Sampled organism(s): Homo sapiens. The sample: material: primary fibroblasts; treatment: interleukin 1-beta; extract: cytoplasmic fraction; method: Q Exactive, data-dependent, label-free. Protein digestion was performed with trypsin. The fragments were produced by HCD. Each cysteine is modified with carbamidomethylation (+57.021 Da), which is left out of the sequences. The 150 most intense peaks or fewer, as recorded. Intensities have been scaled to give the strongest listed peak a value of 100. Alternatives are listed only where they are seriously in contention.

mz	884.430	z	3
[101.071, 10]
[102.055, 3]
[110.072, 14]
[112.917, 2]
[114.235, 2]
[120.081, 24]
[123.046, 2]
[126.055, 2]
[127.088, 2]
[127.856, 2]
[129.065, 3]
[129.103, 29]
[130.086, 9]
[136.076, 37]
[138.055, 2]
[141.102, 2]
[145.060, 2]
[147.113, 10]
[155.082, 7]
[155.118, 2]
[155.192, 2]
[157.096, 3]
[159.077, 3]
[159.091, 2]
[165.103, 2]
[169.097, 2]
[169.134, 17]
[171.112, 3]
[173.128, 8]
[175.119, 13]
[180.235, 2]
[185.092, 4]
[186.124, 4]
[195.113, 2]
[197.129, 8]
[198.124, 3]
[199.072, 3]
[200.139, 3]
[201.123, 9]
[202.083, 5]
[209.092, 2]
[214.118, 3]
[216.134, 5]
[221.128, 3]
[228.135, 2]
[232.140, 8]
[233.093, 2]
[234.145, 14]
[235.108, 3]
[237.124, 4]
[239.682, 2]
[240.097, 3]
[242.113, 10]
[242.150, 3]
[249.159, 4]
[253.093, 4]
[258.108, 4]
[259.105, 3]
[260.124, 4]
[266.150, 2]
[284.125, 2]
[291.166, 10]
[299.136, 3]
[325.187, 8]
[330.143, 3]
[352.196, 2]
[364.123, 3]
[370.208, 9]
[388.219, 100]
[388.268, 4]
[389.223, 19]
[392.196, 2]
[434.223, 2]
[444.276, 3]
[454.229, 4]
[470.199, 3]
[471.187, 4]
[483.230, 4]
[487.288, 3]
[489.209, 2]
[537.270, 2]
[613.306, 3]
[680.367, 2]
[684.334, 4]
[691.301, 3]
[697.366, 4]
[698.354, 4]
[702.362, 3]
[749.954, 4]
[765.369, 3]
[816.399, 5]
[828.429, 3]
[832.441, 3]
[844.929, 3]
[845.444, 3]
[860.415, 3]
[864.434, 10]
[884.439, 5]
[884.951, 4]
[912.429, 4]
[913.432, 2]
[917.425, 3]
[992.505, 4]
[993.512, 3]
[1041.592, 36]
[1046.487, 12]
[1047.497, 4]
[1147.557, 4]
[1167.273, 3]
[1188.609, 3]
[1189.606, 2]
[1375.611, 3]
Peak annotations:
y1+: 147.113
y2+: 234.145
y3+: 291.166
y4+: 388.219
y5+: 487.288
y8+: 864.434
y9+: 992.505
y11+: 1188.609
b3+: 483.230
b5+: 697.366
b6+: 860.415
b8+: 1046.487
b9+: 1147.557
b12+: 1375.611
y1-H2O+: 129.103
y1-NH3+: 130.086
y2-H2O+: 216.134
y4-H2O+: 370.208
a2+: 299.136
internal-PG-CO: 127.088
internal-GS: 145.060
internal-PG: 155.082
internal-SP-CO: 157.096
internal-TG: 159.077
internal-PV-CO: 169.134
internal-TV-CO: 173.128
internal-SP: 185.092
internal-PV: 197.129
internal-VQ-CO: 200.139
internal-TV: 201.123
internal-NS: 202.083
internal-VQ: 228.135
internal-QE-H2O: 240.097
internal-PGS: 242.113
internal-QE: 258.108
internal-GNS: 259.105
internal-PVQ: 325.187
internal-TGGN: 330.143
internal-PVQE: 454.229
immonium Q: 101.071
immonium E: 102.055
immonium F: 120.081
immonium Y: 136.076
y4+ isotope: 389.223
y9+ isotope: 993.512
b8+ isotope: 1047.497
y11+ isotope: 1189.606
Call: YYRITYGETGGNSPVQEFTVPGSK as its M+1 isotope (likely); alternatively YYRITYGETGGN[Deamidated]SPVQEFTVPGSK (unlikely)
A deamidated peptide is hard to tell from a heavier isotope of the unmodified one.
Protein: Fibronectin (FN1, P02751) | Protein positions: 1568-1591 | Measured neutral mass: 2650.268 Da (M+1 peak)